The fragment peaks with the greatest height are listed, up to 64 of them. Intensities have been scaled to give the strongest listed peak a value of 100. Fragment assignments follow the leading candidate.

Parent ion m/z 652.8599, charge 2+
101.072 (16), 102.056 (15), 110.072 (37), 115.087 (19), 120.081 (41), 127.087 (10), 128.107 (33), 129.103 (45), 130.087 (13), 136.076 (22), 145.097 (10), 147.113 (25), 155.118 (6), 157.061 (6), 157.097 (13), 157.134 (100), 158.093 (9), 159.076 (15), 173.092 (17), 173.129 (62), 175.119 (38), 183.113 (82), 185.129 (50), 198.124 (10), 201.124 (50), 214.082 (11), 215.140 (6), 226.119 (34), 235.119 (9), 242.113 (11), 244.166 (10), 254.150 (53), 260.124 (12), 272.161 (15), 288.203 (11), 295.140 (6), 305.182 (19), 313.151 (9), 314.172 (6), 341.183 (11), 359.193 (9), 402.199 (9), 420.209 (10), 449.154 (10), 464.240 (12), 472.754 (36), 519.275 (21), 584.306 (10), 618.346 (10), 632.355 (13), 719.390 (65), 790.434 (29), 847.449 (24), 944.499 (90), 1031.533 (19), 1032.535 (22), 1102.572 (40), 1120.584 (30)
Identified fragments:
| m/z | ion |
|---|---|
| 129.103 | y1-H2O |
| 130.087 | y1-NH3 |
| 147.113 | y1 |
| 157.134 | a2 |
| 185.129 | b2 |
| 201.124 | y2-NH3 |
| 244.166 | a3 |
| 254.150 | b3-H2O |
| 272.161 | b3 |
| 305.182 | y3 |
| 314.172 | internal VVD |
| 341.183 | b4-H2O |
| 359.193 | b4 |
| 402.199 | y4-H2O |
| 420.209 | y4 |
| 519.275 | y5 |
| 618.346 | y6 |
| 719.390 | y7 |
| 790.434 | y8 |
| 1102.572 | y12-H2O |
| 1120.584 | y12 |
Peptide: AISSGVATVVDSAK (very strong)
Modified residues: none; Mass error: +5.3 ppm; Backbone bonds with an ion: 10 of 13; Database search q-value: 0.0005; Source protein: Perilipin-4 (PLIN4, A0A3Q2LFC7); Protein's organism: Equus caballus; Measured neutral mass: 1303.705 Da; Cleavage: one end was not made by the enzyme

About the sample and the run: Sample origin: Equus caballus. Experimental condition: material: synovial fluid; extract: ProteoMiner depleted. The peptides come from proteins digested with trypsin. Spectra from Q Exactive.